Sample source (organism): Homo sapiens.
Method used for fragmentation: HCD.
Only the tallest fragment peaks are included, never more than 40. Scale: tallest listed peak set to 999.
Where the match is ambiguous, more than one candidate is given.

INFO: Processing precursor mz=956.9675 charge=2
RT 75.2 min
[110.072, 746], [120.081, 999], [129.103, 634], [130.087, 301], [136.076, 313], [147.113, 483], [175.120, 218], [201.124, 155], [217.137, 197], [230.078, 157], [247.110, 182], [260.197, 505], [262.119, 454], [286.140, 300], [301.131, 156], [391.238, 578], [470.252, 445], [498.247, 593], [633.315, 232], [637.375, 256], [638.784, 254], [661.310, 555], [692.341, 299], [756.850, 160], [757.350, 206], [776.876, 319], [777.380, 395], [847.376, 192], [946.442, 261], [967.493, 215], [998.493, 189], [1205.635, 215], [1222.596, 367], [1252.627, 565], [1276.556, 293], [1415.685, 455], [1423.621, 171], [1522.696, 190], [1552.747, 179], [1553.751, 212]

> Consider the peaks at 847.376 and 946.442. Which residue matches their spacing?
Measured gap 99.066 versus residue mass 99.068: a match to valine (V).

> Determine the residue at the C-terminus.
K, lysine.

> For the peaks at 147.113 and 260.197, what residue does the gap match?
The gap is 113.084, which matches leucine or isoleucine (L/I), residue mass 113.084.

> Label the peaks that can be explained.
H immonium at 110.072, F immonium at 120.081, y1-H2O at 129.103, y1-NH3 at 130.087, Y immonium at 136.076, y1 at 147.113, int(VT) at 201.124, int(ND) at 230.078, y2 at 260.197, b3 at 262.119, int(GEV) at 286.140, int(HY) at 301.131, y3 at 391.238, a5 at 470.252, b5 at 498.247, a6 at 633.315, y5 at 637.375, b12²⁺ at 638.784, b6 at 661.310, y13²⁺ at 776.876, y13²⁺ iso1 at 777.380, b8 at 847.376, b9 at 946.442, y8 at 967.493, y11 at 1252.627, b12 at 1276.556, y12 at 1415.685, b13 at 1423.621, b14 at 1522.696, y13 at 1552.747, y13 iso1 at 1553.751

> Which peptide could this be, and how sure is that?
GGFVHYGEVTNDFVMLK (high)

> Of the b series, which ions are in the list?
b3, b5, b6, b8, b9, b12, b13 and b14.

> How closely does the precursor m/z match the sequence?
Theoretical m/z 956.9667; mass error +0.8 ppm.

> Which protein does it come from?
Large ribosomal subunit protein uL3 (RPL3, P39023), residues 318 to 334.

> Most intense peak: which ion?
m/z 120.081 is assigned as F immonium, that is, the immonium ion of phenylalanine.